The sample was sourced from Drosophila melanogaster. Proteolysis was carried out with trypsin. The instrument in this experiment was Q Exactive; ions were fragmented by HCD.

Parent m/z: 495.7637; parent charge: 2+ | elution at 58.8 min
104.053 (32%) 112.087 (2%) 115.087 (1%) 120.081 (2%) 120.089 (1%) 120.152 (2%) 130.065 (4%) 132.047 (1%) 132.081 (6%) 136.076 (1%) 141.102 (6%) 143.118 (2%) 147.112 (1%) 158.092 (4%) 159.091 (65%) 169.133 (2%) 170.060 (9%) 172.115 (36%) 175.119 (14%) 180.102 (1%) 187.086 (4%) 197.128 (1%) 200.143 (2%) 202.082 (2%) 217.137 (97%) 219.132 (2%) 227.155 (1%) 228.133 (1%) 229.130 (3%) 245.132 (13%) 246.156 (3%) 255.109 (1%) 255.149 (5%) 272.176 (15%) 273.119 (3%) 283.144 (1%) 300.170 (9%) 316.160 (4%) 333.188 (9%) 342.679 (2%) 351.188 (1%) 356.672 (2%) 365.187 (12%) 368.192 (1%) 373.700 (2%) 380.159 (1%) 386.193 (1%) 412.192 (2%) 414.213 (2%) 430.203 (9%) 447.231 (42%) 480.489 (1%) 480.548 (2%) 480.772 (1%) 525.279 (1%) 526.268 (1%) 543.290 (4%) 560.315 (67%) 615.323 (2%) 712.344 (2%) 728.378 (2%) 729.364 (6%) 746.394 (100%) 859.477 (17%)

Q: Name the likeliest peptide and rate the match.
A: MLWLNSAR (confidence 99%)

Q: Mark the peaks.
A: immonium M = 104.05, immonium R-NH3 = 112.09, y1-NH3 = 158.09, immonium W = 159.09, y1 = 175.12, NS internal = 202.08, a2 = 217.14, LN internal = 228.13, y2-NH3 = 229.13, b2 = 245.13, y2 = 246.16, NSA-H2O internal = 255.11, LW-CO internal = 272.18, NSA internal = 273.12, LW internal = 300.17, y3-NH3 = 316.16, y3 = 333.19, y6-NH3++ = 365.19, y6++ = 373.70, WLN internal = 414.21, y4-NH3 = 430.20, y4 = 447.23, y5-NH3 = 543.29, y5 = 560.32, y6-H2O = 728.38, y6-NH3 = 729.36, y6 = 746.39, y7 = 859.48

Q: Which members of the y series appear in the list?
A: y1, y2, y3, y4, y5, y6 and y7.

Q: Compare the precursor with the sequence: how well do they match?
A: Expected m/z 495.7631; deviation +1.2 ppm.